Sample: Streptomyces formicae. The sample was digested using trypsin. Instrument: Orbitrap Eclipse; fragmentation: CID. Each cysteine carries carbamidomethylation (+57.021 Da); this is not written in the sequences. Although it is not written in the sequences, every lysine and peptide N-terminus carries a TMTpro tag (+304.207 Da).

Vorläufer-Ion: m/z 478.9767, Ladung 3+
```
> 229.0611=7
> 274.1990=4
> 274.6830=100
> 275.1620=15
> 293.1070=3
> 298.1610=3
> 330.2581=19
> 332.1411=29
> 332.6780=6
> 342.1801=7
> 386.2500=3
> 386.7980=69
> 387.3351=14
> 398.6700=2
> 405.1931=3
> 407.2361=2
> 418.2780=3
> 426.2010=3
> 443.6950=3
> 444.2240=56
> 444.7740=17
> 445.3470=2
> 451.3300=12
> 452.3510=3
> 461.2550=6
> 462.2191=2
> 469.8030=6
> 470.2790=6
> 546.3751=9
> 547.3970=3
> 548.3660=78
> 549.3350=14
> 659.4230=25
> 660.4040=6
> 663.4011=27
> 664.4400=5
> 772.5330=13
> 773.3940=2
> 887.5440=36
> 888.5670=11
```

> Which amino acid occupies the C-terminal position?
K, lysine.

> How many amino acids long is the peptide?
Residue count: 7.

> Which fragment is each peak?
{"y2++": 274.6830, "y2": 548.3660, "b5": 887.5440, "y3": 663.4011, "b3": 659.4230, "b4": 772.5330, "y1": 451.3300, "b2": 546.3751}

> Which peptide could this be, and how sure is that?
IQLLDPK
Conf.: confident

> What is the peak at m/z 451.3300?
m/z 451.3300 = y1; the last residue (K), charge 1+.

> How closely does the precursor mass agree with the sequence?
The calculated m/z equals 478.9774; accordingly, the error equals -1.4 ppm.

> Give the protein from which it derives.
Pyrrolo-quinoline quinone repeat domain-containing protein (KY5_3345c, A0A291QA52), residues 408 to 414.